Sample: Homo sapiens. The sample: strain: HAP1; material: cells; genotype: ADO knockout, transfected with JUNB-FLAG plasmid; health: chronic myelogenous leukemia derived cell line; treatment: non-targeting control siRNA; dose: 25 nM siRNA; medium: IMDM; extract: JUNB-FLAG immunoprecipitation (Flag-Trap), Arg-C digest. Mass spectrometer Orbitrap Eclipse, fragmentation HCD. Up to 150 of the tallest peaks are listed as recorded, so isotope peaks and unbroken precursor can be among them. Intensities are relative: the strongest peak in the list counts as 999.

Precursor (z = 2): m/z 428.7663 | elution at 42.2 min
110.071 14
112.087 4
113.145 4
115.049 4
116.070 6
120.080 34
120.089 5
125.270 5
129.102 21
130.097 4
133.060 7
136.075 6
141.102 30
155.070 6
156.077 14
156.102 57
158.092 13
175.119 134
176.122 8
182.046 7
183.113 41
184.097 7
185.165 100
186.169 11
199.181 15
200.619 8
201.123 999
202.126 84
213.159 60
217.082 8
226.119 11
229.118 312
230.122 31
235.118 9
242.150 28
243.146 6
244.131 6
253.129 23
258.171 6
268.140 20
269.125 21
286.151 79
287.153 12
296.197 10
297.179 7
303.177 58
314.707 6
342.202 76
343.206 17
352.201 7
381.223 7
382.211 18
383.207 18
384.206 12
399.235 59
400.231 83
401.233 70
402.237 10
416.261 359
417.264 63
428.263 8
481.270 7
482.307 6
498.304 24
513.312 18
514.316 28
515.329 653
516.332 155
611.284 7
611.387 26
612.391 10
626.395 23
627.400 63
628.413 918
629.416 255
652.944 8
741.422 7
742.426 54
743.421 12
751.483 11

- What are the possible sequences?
  DIIVLQR
Assignment confidence: very high
Alternative assignments: none

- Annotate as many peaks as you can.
  a2+ 201.12; y5+ 628.41; y4+ 515.33; y3+ 416.26; b2+ 229.12; y5+ iso1 629.42; y4+ iso1 516.33; y1+ 175.12; internal IV-CO 185.17; a2+ iso1 202.13; y2-NH3+ 286.15; b3+ 342.20; y3+ iso1 417.26; internal IV 213.16; y3-NH3+ 399.24; y2+ 303.18; b2+ iso1 230.12; internal LQ 242.15; y5-NH3+ 611.39; y4-NH3+ 498.30; b3+ iso1 343.21; y1-NH3+ 158.09; y2-NH3+ iso1 287.15; internal IV-CO iso1 186.17; y5-NH3+ iso1 612.39; y1+ iso1 176.12; y4++ 258.17; y5++ 314.71; immonium R-NH3 112.09

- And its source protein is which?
  Nitric oxide synthase-interacting protein (NOSIP, Q9Y314), residues 272 to 278.

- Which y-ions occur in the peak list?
  y1, y2, y3, y4 and y5.

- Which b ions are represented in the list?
  b2 and b3.

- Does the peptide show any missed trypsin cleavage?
  No, none.